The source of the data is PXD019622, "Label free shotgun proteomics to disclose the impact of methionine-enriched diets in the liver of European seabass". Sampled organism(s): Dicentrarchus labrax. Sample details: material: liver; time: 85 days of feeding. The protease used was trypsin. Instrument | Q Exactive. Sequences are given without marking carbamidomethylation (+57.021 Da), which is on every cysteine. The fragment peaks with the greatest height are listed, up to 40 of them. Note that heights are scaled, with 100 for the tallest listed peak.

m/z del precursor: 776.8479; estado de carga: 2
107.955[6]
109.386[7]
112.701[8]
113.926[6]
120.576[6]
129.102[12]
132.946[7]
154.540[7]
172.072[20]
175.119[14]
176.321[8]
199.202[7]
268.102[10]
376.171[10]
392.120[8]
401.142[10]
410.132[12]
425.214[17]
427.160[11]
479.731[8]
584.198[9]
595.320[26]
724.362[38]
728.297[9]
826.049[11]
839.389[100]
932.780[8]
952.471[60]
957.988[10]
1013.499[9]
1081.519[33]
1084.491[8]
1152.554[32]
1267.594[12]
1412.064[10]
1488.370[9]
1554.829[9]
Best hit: NGNDAEIDEGLYSR
Confidence in the match: 0.99
Backbone bonds with an ion: 9 of 13; Observed mass: 1551.681 Da; Order not fixed by the main ion series: N1-G2, N3-D4, G10-L11, Y12-S13
Annotated peaks: 172.07: b2, 175.12: y1, 268.10: b3-H2O, 401.14: b4, 425.21: y3, 584.20: b6-NH3, 595.32: y5, 724.36: y6, 839.39: y7, 952.47: y8, 1081.52: y9, 1152.55: y10